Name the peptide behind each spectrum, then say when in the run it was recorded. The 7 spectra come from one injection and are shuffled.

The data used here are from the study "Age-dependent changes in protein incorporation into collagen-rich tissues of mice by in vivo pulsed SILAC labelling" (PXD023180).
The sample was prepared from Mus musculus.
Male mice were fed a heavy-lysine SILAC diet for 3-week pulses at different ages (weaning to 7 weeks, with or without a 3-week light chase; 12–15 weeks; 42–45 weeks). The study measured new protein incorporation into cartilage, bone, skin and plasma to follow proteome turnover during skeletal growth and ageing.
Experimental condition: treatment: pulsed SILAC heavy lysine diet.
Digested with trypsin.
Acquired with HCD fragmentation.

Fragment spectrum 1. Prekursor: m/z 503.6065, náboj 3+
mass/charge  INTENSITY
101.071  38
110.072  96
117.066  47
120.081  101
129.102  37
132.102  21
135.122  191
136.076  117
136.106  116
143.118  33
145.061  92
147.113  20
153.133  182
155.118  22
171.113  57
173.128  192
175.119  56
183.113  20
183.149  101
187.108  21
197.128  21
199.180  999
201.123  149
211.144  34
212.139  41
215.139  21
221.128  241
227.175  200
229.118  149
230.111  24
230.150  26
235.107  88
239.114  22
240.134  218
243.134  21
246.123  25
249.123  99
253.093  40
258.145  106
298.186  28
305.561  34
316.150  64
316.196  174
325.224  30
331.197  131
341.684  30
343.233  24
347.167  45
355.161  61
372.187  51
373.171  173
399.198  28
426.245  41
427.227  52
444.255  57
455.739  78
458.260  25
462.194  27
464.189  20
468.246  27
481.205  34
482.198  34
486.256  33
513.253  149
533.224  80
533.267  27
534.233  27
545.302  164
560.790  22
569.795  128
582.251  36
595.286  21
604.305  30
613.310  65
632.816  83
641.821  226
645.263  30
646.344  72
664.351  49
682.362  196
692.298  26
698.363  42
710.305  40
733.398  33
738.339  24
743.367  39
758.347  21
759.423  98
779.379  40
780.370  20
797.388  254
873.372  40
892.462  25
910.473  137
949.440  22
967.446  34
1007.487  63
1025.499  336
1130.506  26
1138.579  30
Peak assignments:
153.133,y1
316.196,y2
444.255,y3
545.302,y4
682.362,y5
341.684,y5^2
797.388,y6
399.198,y6^2
910.473,y7
455.739,y7^2
1025.499,y8
513.253,y8^2
1138.579,y9
569.795,y9^2
613.310,y10^2
641.821,y11^2
698.363,y12^2
227.175,b2
135.122,y1-H2O
136.106,y1-NH3
298.186,y2-H2O
426.245,y3-H2O
427.227,y3-NH3
664.351,y5-H2O
779.379,y6-H2O
892.462,y7-H2O
1007.487,y8-H2O
560.790,y9-H2O^2
604.305,y10-H2O^2
632.816,y11-H2O^2
199.180,a2
117.066,int(GS-CO)
143.118,int(LG-CO)
145.061,int(GS)
171.113,int(LG)
173.128,int(SI-CO)
183.113,int(SI-H2O)
201.123,int(SI)
229.118,int(ID)
230.111,int(TQ)
239.114,int(HT)
240.134,int(LGS-H2O)
253.093,int(DH)
258.145,int(LGS)
316.150,int(SID)
373.171,int(GSID)
481.205,int(DIDH)
482.198,int(DHTQ)
101.071,Q immonium
110.072,H immonium
136.076,Y immonium
Top hit: LLGSIDIDHTQYK(+6) (99%)
Recorded at 40.7 min

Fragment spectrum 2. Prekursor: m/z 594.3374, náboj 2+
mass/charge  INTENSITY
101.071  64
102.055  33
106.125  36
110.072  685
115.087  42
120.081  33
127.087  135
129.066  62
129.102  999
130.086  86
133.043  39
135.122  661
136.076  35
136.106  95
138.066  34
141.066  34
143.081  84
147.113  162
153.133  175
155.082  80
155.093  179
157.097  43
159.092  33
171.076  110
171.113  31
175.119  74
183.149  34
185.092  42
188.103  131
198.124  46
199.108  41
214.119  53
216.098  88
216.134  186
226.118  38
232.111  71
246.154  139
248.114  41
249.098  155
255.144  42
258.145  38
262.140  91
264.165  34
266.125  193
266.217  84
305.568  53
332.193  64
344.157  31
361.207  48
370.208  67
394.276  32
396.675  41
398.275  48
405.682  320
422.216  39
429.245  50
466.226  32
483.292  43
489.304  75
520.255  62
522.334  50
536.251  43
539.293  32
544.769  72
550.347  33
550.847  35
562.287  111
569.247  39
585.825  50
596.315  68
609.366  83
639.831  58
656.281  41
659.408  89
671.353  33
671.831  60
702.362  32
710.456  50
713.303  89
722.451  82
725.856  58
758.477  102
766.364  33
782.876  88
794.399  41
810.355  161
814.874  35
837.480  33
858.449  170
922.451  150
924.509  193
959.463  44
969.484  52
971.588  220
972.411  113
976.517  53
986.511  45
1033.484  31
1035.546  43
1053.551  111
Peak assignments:
153.133,y1
266.217,y2
394.276,y3
522.334,y5
609.366,y6
722.451,y7
837.480,y8
924.509,y9
1053.551,y10
264.165,b2
466.226,b4
794.399,b8
922.451,b9
1035.546,b10
135.122,y1-H2O
136.106,y1-NH3
246.154,b2-H2O
562.287,b5-NH3
585.825,precursor-NH3^2
101.071,Q immonium
102.055,E immonium
Top hit: K(+6)ESDLSGAQIK(+6) (99%)
Recorded at 24.8 min

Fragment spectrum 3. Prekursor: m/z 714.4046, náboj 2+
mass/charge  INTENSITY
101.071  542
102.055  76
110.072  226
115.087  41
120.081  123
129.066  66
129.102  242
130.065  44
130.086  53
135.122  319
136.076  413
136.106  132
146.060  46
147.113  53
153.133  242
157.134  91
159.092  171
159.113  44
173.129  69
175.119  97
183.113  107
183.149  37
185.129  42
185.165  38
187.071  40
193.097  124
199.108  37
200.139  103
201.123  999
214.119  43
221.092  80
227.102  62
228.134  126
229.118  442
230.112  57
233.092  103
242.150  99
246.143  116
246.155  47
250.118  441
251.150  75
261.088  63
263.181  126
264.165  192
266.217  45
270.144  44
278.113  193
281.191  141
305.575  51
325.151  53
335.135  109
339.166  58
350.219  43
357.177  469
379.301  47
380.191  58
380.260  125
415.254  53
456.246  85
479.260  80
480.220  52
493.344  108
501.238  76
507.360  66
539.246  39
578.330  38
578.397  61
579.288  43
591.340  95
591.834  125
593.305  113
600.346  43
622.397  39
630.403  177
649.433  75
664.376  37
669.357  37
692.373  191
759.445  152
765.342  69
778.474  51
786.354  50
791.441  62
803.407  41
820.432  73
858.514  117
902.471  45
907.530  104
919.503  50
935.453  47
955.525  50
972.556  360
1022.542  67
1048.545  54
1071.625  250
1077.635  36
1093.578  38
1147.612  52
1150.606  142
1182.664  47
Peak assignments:
153.133,y1
281.191,y2
380.260,y3
493.344,y4
630.403,y5
759.445,y6
858.514,y7
972.556,y8
1071.625,y9
600.346,y10^2
229.118,b2
357.177,b3
456.246,b4
669.357,b6
935.453,b8
1048.545,b9
1147.612,b10
135.122,y1-H2O
136.106,y1-NH3
263.181,y2-H2O
264.165,y2-NH3
955.525,y8-NH3
1182.664,y10-NH3
591.340,y10-H2O^2
591.834,y10-NH3^2
339.166,b3-H2O
201.123,a2
200.139,int(QV-CO)
214.119,int(VN)
228.134,int(QV)
242.150,int(LQ)
251.150,int(HL)
350.219,int(HLV)
380.191,int(EHL)
479.260,int(VEHL)
480.220,int(NVEH)
101.071,Q immonium
102.055,E immonium
110.072,H immonium
Top hit: DLQVNVEHLVQK(+6) (99%)
Recorded at 43.8 min

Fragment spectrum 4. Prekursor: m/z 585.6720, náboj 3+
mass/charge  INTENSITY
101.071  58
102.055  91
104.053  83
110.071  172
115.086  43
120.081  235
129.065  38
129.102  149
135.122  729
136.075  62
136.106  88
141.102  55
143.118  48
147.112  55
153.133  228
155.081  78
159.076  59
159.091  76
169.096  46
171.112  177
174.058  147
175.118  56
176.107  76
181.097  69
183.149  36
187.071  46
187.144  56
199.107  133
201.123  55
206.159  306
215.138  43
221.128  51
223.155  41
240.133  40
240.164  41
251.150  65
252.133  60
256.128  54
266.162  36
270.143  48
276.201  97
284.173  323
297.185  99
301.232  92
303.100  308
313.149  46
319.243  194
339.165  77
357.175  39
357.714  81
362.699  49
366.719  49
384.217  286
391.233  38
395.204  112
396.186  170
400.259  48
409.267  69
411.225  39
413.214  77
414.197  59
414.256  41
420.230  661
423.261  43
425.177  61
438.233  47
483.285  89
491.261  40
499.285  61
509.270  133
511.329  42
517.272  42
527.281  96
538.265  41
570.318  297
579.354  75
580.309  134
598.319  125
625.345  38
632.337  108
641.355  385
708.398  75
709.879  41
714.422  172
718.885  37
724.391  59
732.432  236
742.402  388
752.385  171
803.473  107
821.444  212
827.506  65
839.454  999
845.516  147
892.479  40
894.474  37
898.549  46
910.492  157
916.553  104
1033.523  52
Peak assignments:
153.133,y1
240.164,y2
297.185,y3
384.217,y4
483.285,y5
570.318,y6
641.355,y7
742.402,y8
839.454,y9
420.230,y9^2
910.492,y10
718.885,y16^2
206.159,b2
319.243,b3
732.432,b8
366.719,b8^2
845.516,b9
423.261,b9^2
916.553,b10
135.122,y1-H2O
136.106,y1-NH3
724.391,y8-H2O
362.699,y8-H2O^2
821.444,y9-H2O
411.225,y9-H2O^2
892.479,y10-H2O
709.879,y16-H2O^2
301.232,b3-H2O
714.422,b8-H2O
357.714,b8-H2O^2
827.506,b9-H2O
414.256,b9-H2O^2
898.549,b10-H2O
141.102,int(AP-CO)
155.081,int(PG)
159.076,int(GT)
169.096,int(AP)
171.112,int(PT-CO)
181.097,int(PT-H2O)
187.144,int(TL-CO)
199.107,int(PT)
215.138,int(TL)
252.133,int(APT-H2O)
256.128,int(PGT)
270.143,int(APT)
313.149,int(PGTG)
357.175,int(PTAS)
414.197,int(PGTGT)
527.281,int(PGTGTL)
Top hit: AK(+6)IPGTGTLAPTASVSGSK(+6) (99%)
Recorded at 34.3 min

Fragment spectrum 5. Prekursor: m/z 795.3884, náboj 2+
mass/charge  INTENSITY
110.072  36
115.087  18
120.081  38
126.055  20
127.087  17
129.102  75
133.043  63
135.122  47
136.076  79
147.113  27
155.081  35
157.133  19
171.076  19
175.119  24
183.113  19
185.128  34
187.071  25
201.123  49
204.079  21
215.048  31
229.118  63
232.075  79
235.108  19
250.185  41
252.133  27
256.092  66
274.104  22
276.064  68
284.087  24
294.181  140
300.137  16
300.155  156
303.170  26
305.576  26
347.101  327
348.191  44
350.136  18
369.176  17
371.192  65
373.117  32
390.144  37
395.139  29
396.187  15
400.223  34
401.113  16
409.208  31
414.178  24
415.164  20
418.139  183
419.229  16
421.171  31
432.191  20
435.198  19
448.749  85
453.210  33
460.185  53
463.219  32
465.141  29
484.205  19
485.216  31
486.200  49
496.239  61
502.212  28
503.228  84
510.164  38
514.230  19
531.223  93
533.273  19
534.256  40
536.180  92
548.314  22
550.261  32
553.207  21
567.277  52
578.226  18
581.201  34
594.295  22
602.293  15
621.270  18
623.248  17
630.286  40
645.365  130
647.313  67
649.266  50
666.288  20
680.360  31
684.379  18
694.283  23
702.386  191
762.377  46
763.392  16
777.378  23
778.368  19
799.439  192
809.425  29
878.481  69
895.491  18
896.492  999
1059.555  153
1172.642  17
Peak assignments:
250.185,y2
548.314,y5
645.365,y6
702.386,y7
799.439,y8
400.223,y8^2
896.492,y9
448.749,y9^2
1059.555,y10
1172.642,y11
232.075,b2
347.101,b3
418.139,b4
531.223,b5
694.283,b6
135.122,y1-H2O
684.379,y7-H2O
878.481,y9-H2O
204.079,a2
390.144,a4
503.228,a5
666.288,a6
127.087,int(PG-CO)
155.081,int(PG)
157.133,int(AL-CO)
185.128,int(AL)
187.071,int(DA)
252.133,int(PPG)
276.064,int(C(cam)D)
300.155,int(DAL)
348.191,int(ALY)
396.187,int(PPSN)
460.185,int(C(cam)DAL)
463.219,int(DALY)
533.273,int(PPGPPS)
550.261,int(PGPPSN)
133.043,C(cam) immonium
136.076,Y immonium
Top hit: AC(cam)DALYPPGPPSNPK(+6) (99%)
Recorded at 37.4 min

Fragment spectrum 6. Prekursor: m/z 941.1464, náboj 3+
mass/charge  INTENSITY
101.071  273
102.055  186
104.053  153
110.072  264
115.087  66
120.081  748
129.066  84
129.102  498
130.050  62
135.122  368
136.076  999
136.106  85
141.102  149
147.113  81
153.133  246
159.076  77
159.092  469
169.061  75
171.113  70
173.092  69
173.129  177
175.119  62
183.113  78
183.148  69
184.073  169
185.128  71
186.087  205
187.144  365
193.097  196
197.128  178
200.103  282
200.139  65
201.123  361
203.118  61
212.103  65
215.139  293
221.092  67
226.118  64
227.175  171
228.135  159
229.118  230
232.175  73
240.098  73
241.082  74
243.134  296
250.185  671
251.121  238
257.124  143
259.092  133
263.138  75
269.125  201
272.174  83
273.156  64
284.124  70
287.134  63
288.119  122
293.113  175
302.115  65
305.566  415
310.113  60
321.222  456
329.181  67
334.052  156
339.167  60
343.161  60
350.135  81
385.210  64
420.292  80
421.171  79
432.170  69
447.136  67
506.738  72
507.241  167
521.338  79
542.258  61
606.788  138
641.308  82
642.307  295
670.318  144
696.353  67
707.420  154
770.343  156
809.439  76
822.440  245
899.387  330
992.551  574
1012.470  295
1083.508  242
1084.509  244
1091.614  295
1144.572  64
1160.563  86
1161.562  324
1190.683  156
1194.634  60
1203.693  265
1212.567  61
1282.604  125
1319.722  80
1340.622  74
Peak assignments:
153.133,y1
250.185,y2
321.222,y3
420.292,y4
521.338,y5
707.420,y6
822.440,y7
992.551,y9
1091.614,y10
1190.683,y11
1319.722,y12
310.113,b3
641.308,b6
770.343,b7
899.387,b8
1012.470,b9
506.738,b9^2
1083.508,b10
542.258,b10^2
1282.604,b12
670.318,b13^2
135.122,y1-H2O
136.106,y1-NH3
232.175,y2-H2O
129.066,int(AG)
171.113,int(GL)
173.129,int(TV-CO)
183.113,int(TV-H2O)
185.128,int(AL)
193.097,int(GY-CO)
200.103,int(AQ)
201.123,int(TV)
215.139,int(LE-CO)
221.092,int(GY)
229.118,int(EV)
241.082,int(EE-H2O)
243.134,int(LE)
257.124,int(QAG)
259.092,int(EE)
293.113,int(YE)
302.115,int(DW)
350.135,int(GYE)
385.210,int(EVVG)
421.171,int(AGYE)
101.071,Q immonium
102.055,E immonium
110.072,H immonium
120.081,F immonium
136.076,Y immonium
159.092,W immonium
1084.509,b10 M+1
Top hit: DGHFALEELAQAGYEVVGLDWTVAPK(+6) (99%)
Recorded at 78.2 min

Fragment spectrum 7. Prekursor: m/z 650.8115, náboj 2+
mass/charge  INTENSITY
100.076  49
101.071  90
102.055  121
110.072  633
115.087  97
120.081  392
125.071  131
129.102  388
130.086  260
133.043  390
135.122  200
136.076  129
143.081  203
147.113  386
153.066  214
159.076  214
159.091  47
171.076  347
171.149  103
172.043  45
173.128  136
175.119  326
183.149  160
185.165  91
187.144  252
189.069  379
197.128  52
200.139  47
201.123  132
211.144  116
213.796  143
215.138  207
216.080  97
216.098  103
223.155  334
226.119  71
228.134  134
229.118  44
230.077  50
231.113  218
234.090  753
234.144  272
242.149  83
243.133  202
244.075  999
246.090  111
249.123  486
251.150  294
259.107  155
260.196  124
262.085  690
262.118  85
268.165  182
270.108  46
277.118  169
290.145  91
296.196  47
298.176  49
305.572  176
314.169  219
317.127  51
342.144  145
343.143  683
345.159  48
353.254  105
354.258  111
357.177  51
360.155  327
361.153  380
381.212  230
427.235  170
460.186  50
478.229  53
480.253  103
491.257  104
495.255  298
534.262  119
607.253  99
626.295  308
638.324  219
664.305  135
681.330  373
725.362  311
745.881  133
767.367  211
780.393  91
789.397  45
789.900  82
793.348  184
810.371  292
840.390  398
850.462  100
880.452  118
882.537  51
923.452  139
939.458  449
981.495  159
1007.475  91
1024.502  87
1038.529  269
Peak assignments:
175.119,y1
290.145,y2
534.262,y4
681.330,y5
810.371,y6
923.452,y7
1024.502,y8
277.118,b2
767.367,b6
664.305,y5-NH3
793.348,y6-NH3
1007.475,y8-NH3
259.107,b2-H2O
360.155,b3-H2O
102.055,a1
249.123,a2
120.081,F immonium
Top hit: EFTLEFSR(cit)DR (90%)
Recorded at 49.2 min